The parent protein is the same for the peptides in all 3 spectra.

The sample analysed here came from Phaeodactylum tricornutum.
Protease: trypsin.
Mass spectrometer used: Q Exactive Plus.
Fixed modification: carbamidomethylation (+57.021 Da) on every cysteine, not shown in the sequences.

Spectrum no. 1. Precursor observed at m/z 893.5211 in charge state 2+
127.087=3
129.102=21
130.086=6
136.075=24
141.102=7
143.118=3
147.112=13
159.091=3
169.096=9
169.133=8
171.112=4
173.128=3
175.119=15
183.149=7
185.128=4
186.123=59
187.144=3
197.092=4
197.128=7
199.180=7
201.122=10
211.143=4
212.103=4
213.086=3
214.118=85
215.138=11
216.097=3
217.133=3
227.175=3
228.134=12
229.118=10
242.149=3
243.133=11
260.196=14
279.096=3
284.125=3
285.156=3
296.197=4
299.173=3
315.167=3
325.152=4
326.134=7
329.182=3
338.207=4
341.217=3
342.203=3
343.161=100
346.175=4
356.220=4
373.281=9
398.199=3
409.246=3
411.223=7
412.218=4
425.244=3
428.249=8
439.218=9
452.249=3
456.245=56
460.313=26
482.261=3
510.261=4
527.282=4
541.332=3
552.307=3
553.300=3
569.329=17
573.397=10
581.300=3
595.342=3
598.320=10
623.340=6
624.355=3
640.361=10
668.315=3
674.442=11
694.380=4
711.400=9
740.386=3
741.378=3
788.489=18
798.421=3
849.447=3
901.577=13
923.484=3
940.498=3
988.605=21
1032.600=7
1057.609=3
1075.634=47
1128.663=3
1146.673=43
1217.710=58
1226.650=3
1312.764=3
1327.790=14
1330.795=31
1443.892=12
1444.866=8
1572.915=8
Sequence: NVELLAASSLNTLSILK [0.99]
Interpreted peaks:
ion	m/z
b3	343.161
b2	214.118
a2	186.123
y12	1217.710
b4	456.245
y10	1075.634
y11	1146.673
y13	1330.795
y4	460.313
y1-18	129.102
y9	988.605
y7	788.489
b5	569.329
y2	260.196
y1	147.112
y8	901.577
int LN	228.134
y14	1443.892
int EL	243.133
int TL	215.138
y6	674.442
b6	640.361
y5	573.397
int VE	229.118
int SL	201.122
b4-17	439.218
b7	711.400
y3	373.281
y15	1572.915
a4	428.249
int TL-18	197.128
int LL-28	199.180
b3-17	326.134
b6-17	623.340
y1-17	130.086
int ELL-18	338.207
b2-17	197.092
b7-17	694.380
int ELL	356.220
b3-18	325.152
int LA	185.128
int VEL	342.203
b5-17	552.307
int LNT	329.182
int NT	216.097
a3	315.167
int TL-28	187.144
int LL	227.175
a5	541.332
int SL-28	173.128
y11-18	1128.663

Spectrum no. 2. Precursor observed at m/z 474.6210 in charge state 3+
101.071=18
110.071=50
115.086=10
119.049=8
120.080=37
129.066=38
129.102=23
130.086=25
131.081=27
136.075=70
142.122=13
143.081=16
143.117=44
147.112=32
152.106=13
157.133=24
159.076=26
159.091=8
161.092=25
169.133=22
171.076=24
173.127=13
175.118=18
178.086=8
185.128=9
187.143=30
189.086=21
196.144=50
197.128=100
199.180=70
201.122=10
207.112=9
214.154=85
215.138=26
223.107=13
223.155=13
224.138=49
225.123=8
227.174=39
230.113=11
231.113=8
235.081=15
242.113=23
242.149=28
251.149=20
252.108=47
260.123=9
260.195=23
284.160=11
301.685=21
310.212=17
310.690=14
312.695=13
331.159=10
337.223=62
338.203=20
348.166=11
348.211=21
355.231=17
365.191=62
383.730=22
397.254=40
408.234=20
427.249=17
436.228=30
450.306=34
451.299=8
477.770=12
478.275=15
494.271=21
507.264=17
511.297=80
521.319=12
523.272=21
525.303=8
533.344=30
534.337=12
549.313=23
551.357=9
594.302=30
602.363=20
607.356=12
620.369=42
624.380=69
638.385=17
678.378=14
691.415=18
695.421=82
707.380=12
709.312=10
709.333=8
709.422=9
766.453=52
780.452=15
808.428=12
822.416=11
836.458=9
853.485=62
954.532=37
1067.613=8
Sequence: QIILTSAAINHIK [0.99]
Interpreted peaks:
ion	m/z
int LT-18	197.128
a2	214.154
y6	695.421
y4	511.297
int II-28	199.180
y5	624.380
int INH	365.191
y8	853.485
b3-18	337.223
y7	766.453
Imm-H	110.071
b2-18	224.138
int NH	252.108
y3	397.254
int II	227.174
y9	954.532
b4-18	450.306
y1	147.112
int AINH	436.228
int LT-28	187.143
b2	242.149
int SA-28	131.081
int SA	159.076
int LT	215.138
y1-17	130.086
int TS-28	161.092
int TS-18	171.076
int AI-28	157.133
int TSA-18	242.113
y2	260.195
y1-18	129.102
y7^2	383.730
y6^2	348.211
y4-17	494.271
int TS	189.086
int HI	251.149
b3-17	338.203
a1	101.071
y8^2	427.249
b3	355.231
int AA	143.081
int INHI	478.275
b8-18	780.452
int HI-28	223.155
y5^2	312.695
y5-17	607.356
y9^2	477.770
int SAA	230.113
int AA-28	115.086
int TSAA	331.159
int AI	185.128
int TSA	260.123
y8-17	836.458
b7-18	709.422
b5-18	551.357
b2-17	225.123
y10-18^2	525.303
y10	1067.613

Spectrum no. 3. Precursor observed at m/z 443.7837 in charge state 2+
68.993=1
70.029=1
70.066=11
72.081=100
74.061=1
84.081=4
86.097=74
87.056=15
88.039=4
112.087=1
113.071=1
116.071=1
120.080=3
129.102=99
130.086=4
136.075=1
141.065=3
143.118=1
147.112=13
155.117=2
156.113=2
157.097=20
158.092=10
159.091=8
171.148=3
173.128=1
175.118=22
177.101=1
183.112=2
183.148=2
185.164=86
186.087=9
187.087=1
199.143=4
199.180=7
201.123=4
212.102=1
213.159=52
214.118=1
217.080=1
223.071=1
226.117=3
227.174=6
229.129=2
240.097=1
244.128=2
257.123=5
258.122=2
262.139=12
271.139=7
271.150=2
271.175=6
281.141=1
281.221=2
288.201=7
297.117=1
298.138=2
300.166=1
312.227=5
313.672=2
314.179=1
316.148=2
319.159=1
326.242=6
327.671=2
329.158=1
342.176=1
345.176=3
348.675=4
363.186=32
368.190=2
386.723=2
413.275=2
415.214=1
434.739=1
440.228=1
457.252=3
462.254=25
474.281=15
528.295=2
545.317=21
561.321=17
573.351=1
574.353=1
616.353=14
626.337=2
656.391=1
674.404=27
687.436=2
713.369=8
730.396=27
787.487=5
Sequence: VLLVVTDK [0.99]
Interpreted peaks:
ion	m/z
Imm-V	72.081
y1-18	129.102
a2	185.164
Imm-L/I	86.097
b2	213.159
y3	363.186
y6	674.404
y4	462.254
y5	561.321
y1	147.112
y2	262.139
int LL-28	199.180
b3	326.242
int LL	227.174
int LVV	312.227
y7	787.487
int VV	199.143
Imm-K-17	84.081
int VT	201.123
Imm-D	88.039
y1-17	130.086
y3-18	345.176
int VV-28	171.148
int VT-18	183.112
y2-18	244.128
int LVVT	413.275
int VTD	316.148
int VTD-18	298.138
int VVTD	415.214
y6-18	656.391
Imm-T	74.061
int VT-28	173.128
int TD	217.080
Probably mixed in: GVNAAWLR, 2+, precursor 443.75. Ions: b2 157.097, y1 175.118, b3 271.139, y2 288.201, b4 342.176, y3 474.281, y4 545.317, y5 616.353, y6 730.396

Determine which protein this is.
Large ribosomal subunit protein uL4c (rpl4, A0T0H9).

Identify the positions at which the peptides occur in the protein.
VLLVVTDK (159-166), NVELLAASSLNTLSILK (179-195), QIILTSAAINHIK (198-210).

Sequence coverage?
18%, that is 38 of 215 residues.